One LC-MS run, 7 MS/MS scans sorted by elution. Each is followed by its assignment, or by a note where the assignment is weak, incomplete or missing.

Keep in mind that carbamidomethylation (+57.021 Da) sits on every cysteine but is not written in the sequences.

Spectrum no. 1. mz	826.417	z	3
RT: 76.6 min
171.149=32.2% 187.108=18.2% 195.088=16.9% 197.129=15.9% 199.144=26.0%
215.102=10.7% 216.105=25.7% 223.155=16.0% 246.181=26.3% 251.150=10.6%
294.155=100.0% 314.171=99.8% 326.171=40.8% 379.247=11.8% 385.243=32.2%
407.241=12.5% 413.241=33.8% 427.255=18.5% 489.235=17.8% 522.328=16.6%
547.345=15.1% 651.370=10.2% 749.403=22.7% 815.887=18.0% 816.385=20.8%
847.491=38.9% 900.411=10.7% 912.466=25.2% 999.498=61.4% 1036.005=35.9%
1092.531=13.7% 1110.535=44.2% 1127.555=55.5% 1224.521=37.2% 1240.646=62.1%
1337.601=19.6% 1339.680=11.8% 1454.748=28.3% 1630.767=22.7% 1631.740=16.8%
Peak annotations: y2 at 246.18, y4 at 522.33, y5 at 651.37, y7 at 847.49, y17^2 at 1036.01, b3 at 294.16, b4 at 407.24, b14^2 at 815.89, a4 at 379.25, int(EPV) at 326.17, int(PVEY) at 489.24, b14^2 isotope at 816.39
Best hit: VGHIGMYRDEETLEPVEYLVK
Confidence: 0.90
Also possible: none
Elemental formula: C111H173N27O35S; Theoretical neutral mass: 2476.2308 Da; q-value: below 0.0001; Protein: Uracil phosphoribosyltransferase (upp, Q8DST6); Taxon: Streptococcus mutans

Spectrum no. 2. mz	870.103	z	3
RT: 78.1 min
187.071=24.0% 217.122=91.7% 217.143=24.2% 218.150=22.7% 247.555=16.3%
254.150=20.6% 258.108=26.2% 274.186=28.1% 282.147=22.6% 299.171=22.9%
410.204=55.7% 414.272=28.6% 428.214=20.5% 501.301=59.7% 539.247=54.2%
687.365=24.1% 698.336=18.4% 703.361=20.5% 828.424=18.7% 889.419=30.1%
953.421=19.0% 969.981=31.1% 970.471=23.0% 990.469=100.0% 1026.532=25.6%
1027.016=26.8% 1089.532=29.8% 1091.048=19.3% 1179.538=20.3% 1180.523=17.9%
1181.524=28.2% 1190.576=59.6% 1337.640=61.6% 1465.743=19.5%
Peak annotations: y2 at 218.15, y4 at 414.27, y5 at 501.30, y7 at 687.37, y9 at 889.42, y10 at 990.47, y11 at 1089.53, y12 at 1190.58, y13 at 1337.64, y14 at 1465.74, y19^2 at 969.98, y20^2 at 1026.53, y21^2 at 1091.05, b2 at 187.07, b4 at 428.21, b3-H2O at 282.15, b4-H2O at 410.20, b5-H2O at 539.25, int(QE) at 258.11, int(GLQ) at 299.17
Best hit: EGLQEIGETSVKFTVTSDADSPVAK
Confidence: 0.99
Also possible: none
Elemental formula: C112H182N28O43; Theoretical neutral mass: 2607.2916 Da; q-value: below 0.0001; Protein: Peptide ABC transporter substrate-binding protein (IGS65_006550, A0AAX1K1D8); Taxon: Streptococcus mutans

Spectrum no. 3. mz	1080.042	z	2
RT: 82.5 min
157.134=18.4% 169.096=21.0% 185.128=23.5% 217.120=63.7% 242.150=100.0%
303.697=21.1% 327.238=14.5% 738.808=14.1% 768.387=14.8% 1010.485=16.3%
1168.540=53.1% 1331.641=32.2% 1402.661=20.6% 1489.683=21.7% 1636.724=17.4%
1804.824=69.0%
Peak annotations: y6 at 768.39, y8 at 1010.49, y10 at 1168.54, y11 at 1331.64, y12 at 1402.66, y13 at 1489.68, y16 at 1804.82, b2 at 185.13, b3 at 242.15, a2 at 157.13, int(PA) at 169.10
Best hit: ALGLPAFSAYSANQTYQTQK
Confidence: 0.90
Also possible: none
Elemental formula: C97H147N25O31; Theoretical neutral mass: 2158.0695 Da; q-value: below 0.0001; Protein: LTA synthase family protein (IGS65_004215, A0AAX1K4M8); Taxon: Streptococcus mutans

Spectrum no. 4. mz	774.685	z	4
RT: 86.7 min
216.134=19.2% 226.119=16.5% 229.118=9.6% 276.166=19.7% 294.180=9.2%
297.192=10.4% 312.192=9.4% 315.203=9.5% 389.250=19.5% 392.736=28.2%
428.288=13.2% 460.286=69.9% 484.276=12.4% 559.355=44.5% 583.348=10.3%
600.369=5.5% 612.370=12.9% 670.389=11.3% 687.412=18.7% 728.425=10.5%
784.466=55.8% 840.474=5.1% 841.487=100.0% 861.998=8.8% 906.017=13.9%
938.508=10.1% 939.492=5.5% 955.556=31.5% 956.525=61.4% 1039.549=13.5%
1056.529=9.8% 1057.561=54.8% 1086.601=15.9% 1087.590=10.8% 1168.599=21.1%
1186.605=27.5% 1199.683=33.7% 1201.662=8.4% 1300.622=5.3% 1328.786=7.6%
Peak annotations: y2 at 276.17, y3 at 389.25, y4 at 460.29, y5 at 559.36, y6 at 687.41, y7 at 784.47, y7^2 at 392.74, y8 at 841.49, y10 at 1057.56, y11 at 1186.61, b2 at 216.13, b3 at 315.20, b4 at 428.29, b6 at 600.37, b7 at 728.43, b9 at 955.56, b10 at 1086.60, b11 at 1199.68, b17^2 at 906.02, y6-NH3 at 670.39, y9-H2O at 938.51, y9-NH3 at 939.49, y10-H2O at 1039.55, y11-H2O at 1168.60, b3-H2O at 297.19, b6-NH3 at 583.35, b16-NH3^2 at 862.00, int(PQ) at 226.12, int(VE) at 229.12, int(PLT-H2O) at 294.18, int(PLT) at 312.19, int(PLTTA) at 484.28
Best hit: SKVLTAQNIMIKPLTTAVETDGPQVALTR
Confidence: 0.99
Also possible: none
Elemental formula: C135H235N37O43S; Theoretical neutral mass: 3094.7060 Da; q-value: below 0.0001; Protein: Quaternary amine transport ATP-binding protein (IGS65_002935, A0AAX1K3U8); Taxon: Streptococcus mutans

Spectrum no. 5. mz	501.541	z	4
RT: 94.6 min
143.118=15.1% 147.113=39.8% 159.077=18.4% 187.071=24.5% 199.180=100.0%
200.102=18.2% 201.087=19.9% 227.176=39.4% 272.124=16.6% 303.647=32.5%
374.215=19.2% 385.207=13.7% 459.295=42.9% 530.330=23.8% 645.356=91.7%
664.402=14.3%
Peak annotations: y1 at 147.11, y4 at 459.30, y5 at 530.33, y6 at 645.36, b2 at 227.18, a2 at 199.18, int(DA-CO) at 159.08, int(DA) at 187.07, int(AQ) at 200.10, int(AE) at 201.09, int(AEA) at 272.12, int(IAEA) at 385.21
Best hit: LIAEALLKYETLDAAQIK
Confidence: 0.90
Also possible: none
Elemental formula: C92H155N21O28; Theoretical neutral mass: 2002.1350 Da; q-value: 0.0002; Protein: ATP-dependent zinc metalloprotease FtsH (ftsH, A0AAX1K1F0); Taxon: Streptococcus mutans

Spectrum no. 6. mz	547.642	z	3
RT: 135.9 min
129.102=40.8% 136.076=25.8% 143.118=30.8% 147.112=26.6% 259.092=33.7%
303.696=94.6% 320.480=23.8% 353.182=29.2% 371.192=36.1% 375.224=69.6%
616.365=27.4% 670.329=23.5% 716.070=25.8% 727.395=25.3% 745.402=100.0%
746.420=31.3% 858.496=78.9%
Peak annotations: y1 at 147.11, y3 at 375.22, y5 at 616.37, y6 at 745.40, y7 at 858.50, b7 at 670.33, y1-H2O at 129.10, y6-H2O at 727.40, int(EE) at 259.09, int(LEQ-H2O) at 353.18, int(LEQ) at 371.19
Best hit: AGIGIEEILEQIVEK
Confidence: 0.90
Also possible: none
Elemental formula: C73H125N17O25; Theoretical neutral mass: 1639.9033 Da; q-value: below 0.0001; Protein: Elongation factor 4 (lepA, Q8DTF3); Taxon: Streptococcus mutans

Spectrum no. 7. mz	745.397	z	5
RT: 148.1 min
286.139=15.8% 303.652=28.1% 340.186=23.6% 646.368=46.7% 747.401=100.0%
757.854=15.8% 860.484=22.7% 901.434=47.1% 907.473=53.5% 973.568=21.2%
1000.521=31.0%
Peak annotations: y7 at 747.40, y8 at 860.48, y9 at 973.57, b8 at 901.43, b14^2 at 757.85, int(IGD) at 286.14, int(IPE) at 340.19
Best hit: RTENIESAVAEENASGIPEIIIGDLQILPDAFVAK
Confidence: 0.60
Also possible: none

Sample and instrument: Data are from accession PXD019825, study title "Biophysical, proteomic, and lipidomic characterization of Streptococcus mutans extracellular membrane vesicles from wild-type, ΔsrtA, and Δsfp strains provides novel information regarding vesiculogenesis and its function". The sample was prepared from Streptococcus mutans serotype C. Sample conditions: material: cytoplasmic membrane; medium: Terleckyj defined medium; genotype: srtA deletion. Digestion was done with trypsin. Acquisition was done on Q Exactive HF.